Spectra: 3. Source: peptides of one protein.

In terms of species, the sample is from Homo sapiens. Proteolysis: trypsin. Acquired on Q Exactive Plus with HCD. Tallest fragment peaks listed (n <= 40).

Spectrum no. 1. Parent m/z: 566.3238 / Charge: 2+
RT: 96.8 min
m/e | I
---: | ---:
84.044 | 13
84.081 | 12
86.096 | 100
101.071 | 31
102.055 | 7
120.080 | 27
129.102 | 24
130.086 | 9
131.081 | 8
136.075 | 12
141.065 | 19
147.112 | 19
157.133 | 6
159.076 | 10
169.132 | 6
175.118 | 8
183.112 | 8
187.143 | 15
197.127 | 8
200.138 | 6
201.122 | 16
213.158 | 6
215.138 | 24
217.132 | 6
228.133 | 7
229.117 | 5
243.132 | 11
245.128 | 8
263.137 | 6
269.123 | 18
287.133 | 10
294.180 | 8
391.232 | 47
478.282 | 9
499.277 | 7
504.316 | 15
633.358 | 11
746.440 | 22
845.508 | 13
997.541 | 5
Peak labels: 86.096 -> immonium L/I, 391.232 -> y3+, 101.071 -> immonium Q, 120.080 -> immonium F, 129.102 -> y1-H2O+, 215.138 -> LE-CO internal, 746.440 -> y6+, 141.065 -> b2-H2O+, 147.112 -> y1+, 269.123 -> b3-H2O+, 504.316 -> y4+, 84.044 -> immonium E-H2O, 845.508 -> y7+, 84.081 -> immonium K-NH3, 633.358 -> y5+, 243.132 -> LE internal, 287.133 -> b3+, 159.076 -> b2+, 130.086 -> y1-NH3+, 478.282 -> y8-H2O++, 131.081 -> a2+, 294.180 -> y2+, 245.128 -> PF internal, 102.055 -> immonium E, 228.133 -> QV internal, 200.138 -> QV-CO internal, 217.132 -> PF-CO internal, 213.158 -> VL internal
Suggested sequence: GTQVLELPFK
Est. probability: 99%
Alternatives: none

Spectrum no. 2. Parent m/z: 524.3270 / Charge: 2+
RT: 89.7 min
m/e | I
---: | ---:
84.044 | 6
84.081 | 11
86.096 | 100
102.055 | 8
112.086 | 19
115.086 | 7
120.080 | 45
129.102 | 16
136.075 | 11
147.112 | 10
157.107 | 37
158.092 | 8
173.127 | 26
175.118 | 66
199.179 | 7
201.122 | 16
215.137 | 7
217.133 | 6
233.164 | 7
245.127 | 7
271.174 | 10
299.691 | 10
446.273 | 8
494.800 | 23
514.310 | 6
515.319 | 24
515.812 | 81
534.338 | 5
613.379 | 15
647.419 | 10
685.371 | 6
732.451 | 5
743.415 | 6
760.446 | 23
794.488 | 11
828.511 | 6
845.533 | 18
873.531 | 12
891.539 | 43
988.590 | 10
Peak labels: 86.096 -> immonium L/I, 515.812 -> parent-NH3++, 175.118 -> y1+, 120.080 -> immonium F, 891.539 -> y7+, 157.107 -> y1-H2O+, 515.319 -> parent-H2O++, 760.446 -> b6+, 112.086 -> immonium R-NH3, 845.533 -> a7+, 613.379 -> b5+, 873.531 -> b7+, 794.488 -> y6+, 647.419 -> y5+, 271.174 -> y2-NH3+, 158.092 -> y1-NH3+, 446.273 -> y7++, 245.127 -> PF internal, 743.415 -> b6-NH3+, 514.310 -> b4+, 217.133 -> PF-CO internal, 732.451 -> a6+, 534.338 -> y4+
Suggested sequence: RPFLVFIR
Est. probability: 99%
Alternatives: none

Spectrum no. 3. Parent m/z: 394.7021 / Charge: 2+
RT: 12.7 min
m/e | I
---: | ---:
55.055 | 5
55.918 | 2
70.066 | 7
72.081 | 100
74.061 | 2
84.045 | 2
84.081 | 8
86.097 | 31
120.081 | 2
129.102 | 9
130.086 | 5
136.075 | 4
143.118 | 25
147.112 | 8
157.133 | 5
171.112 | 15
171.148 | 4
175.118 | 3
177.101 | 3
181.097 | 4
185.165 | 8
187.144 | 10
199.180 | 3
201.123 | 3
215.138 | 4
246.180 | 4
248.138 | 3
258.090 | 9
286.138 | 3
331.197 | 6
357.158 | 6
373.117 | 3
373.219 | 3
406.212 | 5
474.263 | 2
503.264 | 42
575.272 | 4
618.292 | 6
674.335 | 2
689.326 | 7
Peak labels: 72.081 -> immonium V, 503.264 -> y4+, 143.118 -> a2+, 171.112 -> b2+, 129.102 -> y1-H2O+, 258.090 -> PC[+57.0215] internal, 147.112 -> y1+, 84.081 -> immonium K-NH3, 70.066 -> immonium P, 689.326 -> y6+, 357.158 -> PC[+57.0215]V internal, 618.292 -> y5+, 406.212 -> y3+, 130.086 -> y1-NH3+, 246.180 -> y2+, 373.117 -> N[+0.9840]PC[+57.0215] internal, 286.138 -> b3+
Suggested sequence: VAN[+0.9840]PC[+57.0215]VK
Est. probability: 99%
Alternatives: none

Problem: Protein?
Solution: Antithrombin-III (SERPINC1, P01008).

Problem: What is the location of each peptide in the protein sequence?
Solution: GTQVLELPFK (298-307), RPFLVFIR (438-445), VANPCVK (458-464).

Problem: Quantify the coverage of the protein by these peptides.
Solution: A total of 25 of 464 residues (5%).